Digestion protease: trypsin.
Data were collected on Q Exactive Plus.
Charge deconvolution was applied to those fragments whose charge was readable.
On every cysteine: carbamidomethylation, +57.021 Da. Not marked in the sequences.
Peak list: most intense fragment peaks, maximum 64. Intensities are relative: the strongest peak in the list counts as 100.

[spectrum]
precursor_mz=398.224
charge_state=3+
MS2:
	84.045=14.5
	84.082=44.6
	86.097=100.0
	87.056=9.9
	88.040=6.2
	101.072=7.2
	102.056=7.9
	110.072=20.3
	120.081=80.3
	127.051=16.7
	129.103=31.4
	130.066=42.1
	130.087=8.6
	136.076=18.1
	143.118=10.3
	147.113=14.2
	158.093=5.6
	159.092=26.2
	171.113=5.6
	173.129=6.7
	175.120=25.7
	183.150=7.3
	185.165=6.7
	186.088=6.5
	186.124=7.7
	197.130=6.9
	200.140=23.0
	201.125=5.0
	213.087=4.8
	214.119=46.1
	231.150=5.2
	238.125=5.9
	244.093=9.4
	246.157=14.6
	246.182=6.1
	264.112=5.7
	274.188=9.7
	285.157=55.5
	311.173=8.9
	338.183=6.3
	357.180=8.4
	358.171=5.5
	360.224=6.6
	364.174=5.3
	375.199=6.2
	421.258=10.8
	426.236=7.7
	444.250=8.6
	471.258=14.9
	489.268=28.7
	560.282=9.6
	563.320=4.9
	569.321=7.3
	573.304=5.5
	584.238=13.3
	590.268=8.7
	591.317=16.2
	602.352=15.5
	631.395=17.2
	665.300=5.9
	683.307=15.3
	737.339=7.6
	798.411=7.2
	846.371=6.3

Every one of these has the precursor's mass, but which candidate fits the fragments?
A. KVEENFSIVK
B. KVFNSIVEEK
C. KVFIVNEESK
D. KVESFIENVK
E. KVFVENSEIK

Select D (KVESFIENVK). Number of matched b and y ions: 2 for A, 1 for B, 1 for C, 7 for D and 1 for E.

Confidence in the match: 0.99
Peak assignments: 147.113 is y1; 246.182 is y2; 360.224 is y3; 489.268 is y4; 602.352 is y5; 444.250 is b4; 591.317 is b5; 129.103 is y1-H2O; 130.087 is y1-NH3; 471.258 is y4-H2O; 426.236 is b4-H2O; 573.304 is b5-H2O; 563.320 is a5; 357.180 is int(IEN); 84.045 is Imm-E-H2O; 84.082 is Imm-K-NH3; 86.097 is Imm-L/I; 87.056 is Imm-N; 102.056 is Imm-E; 120.081 is Imm-F